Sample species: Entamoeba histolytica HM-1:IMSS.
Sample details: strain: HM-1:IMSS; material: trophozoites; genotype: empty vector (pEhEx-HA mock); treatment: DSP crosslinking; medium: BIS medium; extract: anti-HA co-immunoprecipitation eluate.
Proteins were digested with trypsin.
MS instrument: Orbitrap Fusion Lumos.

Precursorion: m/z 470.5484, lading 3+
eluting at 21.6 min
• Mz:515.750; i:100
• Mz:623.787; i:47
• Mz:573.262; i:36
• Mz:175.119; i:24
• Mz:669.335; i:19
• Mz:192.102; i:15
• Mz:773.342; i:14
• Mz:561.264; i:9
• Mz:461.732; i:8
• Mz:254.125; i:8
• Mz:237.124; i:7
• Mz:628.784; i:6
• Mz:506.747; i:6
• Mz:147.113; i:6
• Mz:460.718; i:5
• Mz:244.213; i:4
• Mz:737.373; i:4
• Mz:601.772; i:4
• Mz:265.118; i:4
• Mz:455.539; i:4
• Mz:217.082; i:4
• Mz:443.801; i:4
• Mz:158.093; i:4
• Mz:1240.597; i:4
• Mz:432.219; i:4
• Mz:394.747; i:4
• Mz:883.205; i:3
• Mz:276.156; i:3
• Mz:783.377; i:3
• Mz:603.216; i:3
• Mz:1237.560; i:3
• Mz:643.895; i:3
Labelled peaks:
mz,ion
175.119,y1 +R
432.219,y3 +QE
561.264,y4 +E
773.342,y6 +PD
515.750,y8++ +TR
573.262,y9++ +D
623.787,y10++ +T
265.118,b2 +YT
158.093,y1-NH3
506.747,y8-H2O++
237.124,a2
217.082,int(TD)
Suggested sequence: YTDTRPDEQER 0.99
PTMs: none; Precursor mass error: +1.1 ppm; Backbone bonds with an ion: 7 of 10; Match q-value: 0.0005; Neutral mass: 1408.623 Da